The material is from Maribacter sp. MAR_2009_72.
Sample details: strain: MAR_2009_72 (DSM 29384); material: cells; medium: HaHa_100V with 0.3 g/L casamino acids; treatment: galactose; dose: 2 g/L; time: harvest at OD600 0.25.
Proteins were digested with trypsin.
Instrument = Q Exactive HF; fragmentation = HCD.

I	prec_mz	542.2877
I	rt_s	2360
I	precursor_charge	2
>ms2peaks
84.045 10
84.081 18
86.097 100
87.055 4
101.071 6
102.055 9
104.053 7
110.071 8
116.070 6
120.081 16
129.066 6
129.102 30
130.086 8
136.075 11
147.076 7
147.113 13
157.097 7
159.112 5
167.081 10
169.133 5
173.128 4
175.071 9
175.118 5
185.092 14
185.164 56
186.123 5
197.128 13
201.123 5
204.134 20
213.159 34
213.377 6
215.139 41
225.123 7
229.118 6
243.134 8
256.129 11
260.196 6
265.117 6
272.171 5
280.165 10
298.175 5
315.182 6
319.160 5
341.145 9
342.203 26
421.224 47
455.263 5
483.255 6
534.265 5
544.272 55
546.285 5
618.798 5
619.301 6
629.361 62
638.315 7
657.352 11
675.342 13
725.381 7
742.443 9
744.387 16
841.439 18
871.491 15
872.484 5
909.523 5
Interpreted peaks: imm. L/I at 86.097 | y5 at 544.272 | y8++ at 421.224 | a2 at 215.139 | y1-H2O at 129.102 | y2 at 204.134 | imm. K-NH3 at 84.081 | y8 at 841.439 | y7 at 744.387 | y1 at 147.113 | y6 at 657.352 | internal-LPS-H2O at 280.165 | imm. E-H2O at 84.045 | internal-PQD at 341.145 | a1 at 102.055 | y1-NH3 at 130.086 | b2 at 243.134 | b2-H2O at 225.123 | internal-PSLPQD at 638.315 | imm. Q at 101.071 | y2-H2O at 186.123 | y3 at 319.160 | internal-LPS at 298.175
ID: ELPSLPQDGK
Confidence: firm, 99%
PTMs: none | Elemental formula: C47H78N12O17 | Calculated monoisotopic mass: 1082.5608 Da | Precursor mass error: +0.1 ppm | Explained intensity: 50% | Neutral mass: 1082.561 Da | Order taken from the database: E1-L2, P6-Q7
Likely also present: IVEIPASNLK, 2+, precursor 542.32. Ions: b2 at 213.159 | y2 at 260.196 | b3 at 342.203 | y6 at 629.361 | y7 at 742.443 | y8 at 871.491